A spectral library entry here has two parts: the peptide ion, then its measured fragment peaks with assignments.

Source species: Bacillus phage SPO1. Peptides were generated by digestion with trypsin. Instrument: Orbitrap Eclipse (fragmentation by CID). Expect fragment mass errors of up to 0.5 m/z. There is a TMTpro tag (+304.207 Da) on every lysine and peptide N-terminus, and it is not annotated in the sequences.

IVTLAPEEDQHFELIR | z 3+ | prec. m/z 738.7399
401.04, 3.89% y3
418.12, 7.08% b1
451.22, 5.86%
459.93, 8.51%
462.96, 8.37%
517.19, 5.54% b2
530.05, 9.28% y4
560.56, 5.43%
572.90, 8.76%
594.27, 4.97%
595.17, 9.42%
599.99, 7.34%
600.99, 4.75%
612.89, 7.48%
618.12, 11.27% b3
619.18, 6.29%
625.11, 9.65%
632.78, 4.02%
673.71, 10.03%
677.06, 16.08% y5
678.15, 5.03% y5 M+1
682.41, 48.95%
689.23, 5.24%
691.01, 10.54%
693.83, 4.62%
697.56, 5.82%
698.16, 3.77%
706.96, 100.00% y11²⁺
713.09, 6.79%
714.06, 7.39%
715.17, 4.84%
720.77, 4.13%
724.95, 7.53%
726.85, 4.92%
731.06, 3.77%
769.44, 11.56% b11²⁺
773.78, 4.53%
792.24, 6.37%
797.33, 5.66%
802.19, 42.68% b5
803.27, 22.96% b5 M+1
814.03, 5.98% y6
815.18, 4.53%
824.15, 3.62%
833.95, 4.22%
842.92, 5.67% b12²⁺
882.69, 11.34%
883.73, 3.81%
898.93, 4.51%
905.18, 18.53%
907.73, 13.11% b13²⁺
964.16, 14.25% b14²⁺
965.12, 4.09%
1020.44, 11.73% b15²⁺
1021.16, 4.76%
1028.13, 4.60%
1029.48, 7.63%
1058.15, 9.05%
1187.23, 6.54%
1273.09, 4.03%
1364.32, 7.63%
1412.35, 9.62% y11
1413.32, 14.70%
1414.25, 4.97%
How sure: high

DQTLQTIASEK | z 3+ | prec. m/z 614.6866
360.73, 2.41%
372.81, 1.46%
381.59, 1.33%
388.17, 1.53%
417.36, 2.33%
426.29, 2.19% y5²⁺
445.75, 1.47%
450.10, 1.96%
450.70, 3.05%
451.22, 55.03% y1
452.20, 6.06% y1 M+1
467.77, 1.42%
476.62, 1.38%
487.19, 11.68% b6-H2O²⁺
496.21, 14.79% b6²⁺
500.60, 4.45%
522.30, 2.33%
529.97, 2.26%
531.44, 1.66%
538.68, 2.00%
541.26, 1.21%
543.18, 4.84%
543.77, 56.54% b7-H2O²⁺
544.83, 1.45%
552.74, 54.49% b7²⁺
562.10, 2.87% y2-H2O
575.82, 1.62%
579.87, 20.13%
580.74, 1.22%
581.28, 2.64%
582.01, 1.80%
582.60, 1.80%
588.25, 100.00% b8²⁺
589.75, 2.92%
593.16, 2.49%
596.36, 1.26%
597.12, 1.93%
602.69, 12.87%
605.60, 2.93%
622.87, 5.85%
631.69, 24.19% b9²⁺
637.11, 1.45%
649.10, 4.41%
667.10, 24.43% y3
668.22, 6.40% y3 M+1
686.56, 2.38%
687.25, 45.24% b10-H2O²⁺
696.26, 19.08% b10²⁺
720.08, 9.28% y4-H2O
721.11, 2.01%
737.20, 1.55%
738.23, 28.93% y4
739.26, 5.76% y4 M+1
762.21, 4.03% b4
766.13, 1.24%
777.98, 1.33%
851.30, 2.01% y5
871.58, 2.14%
872.19, 1.56%
890.15, 2.96% b5
973.17, 1.90%
991.20, 2.59% b6
992.16, 1.32% b6 M+1
1104.25, 1.98%
How sure: high

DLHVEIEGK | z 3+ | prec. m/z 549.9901
229.19, 1.75%
251.06, 2.32%
321.77, 6.54%
335.65, 30.00% b3²⁺
342.18, 1.19%
375.48, 2.03% y4²⁺
376.08, 1.53%
385.14, 19.70% b4²⁺
388.17, 1.37%
419.06, 1.54%
420.13, 34.79% b1
421.14, 2.71% b1 M+1
435.16, 1.44%
435.84, 4.90%
440.38, 1.77%
449.79, 100.00% b5²⁺
451.27, 11.43% y1
452.28, 1.18% y1 M+1
479.01, 1.41%
479.53, 1.22%
486.16, 1.17%
489.62, 2.21% y6²⁺
490.17, 1.64%
492.11, 8.29%
492.77, 3.27%
505.57, 2.76%
506.31, 59.47% b6²⁺
508.14, 47.17% y2
509.18, 6.54% y2 M+1
528.93, 1.64%
533.49, 10.53%
534.85, 11.01%
539.14, 1.24%
543.82, 6.73%
556.69, 2.16%
561.71, 1.42%
570.78, 62.99% b7²⁺
592.21, 2.48%
599.33, 12.03% b8²⁺
605.77, 2.44% y8-H2O²⁺
614.90, 39.89% y8²⁺
619.04, 3.49%
636.05, 1.98%
637.15, 41.72% y3
638.13, 8.51% y3 M+1
670.12, 10.43% b3
671.13, 2.20% b3 M+1
719.40, 1.33%
720.13, 3.78%
720.93, 1.68%
721.65, 1.53%
744.22, 3.31%
745.31, 2.78%
745.99, 2.76%
746.63, 3.38%
747.44, 1.99%
750.31, 21.53% y4
751.39, 3.35% y4 M+1
769.27, 3.28% b4
861.16, 1.71%
879.19, 12.85% y5
880.26, 3.24% y5 M+1
978.31, 3.20% y6
979.27, 1.21% y6 M+1
How sure: high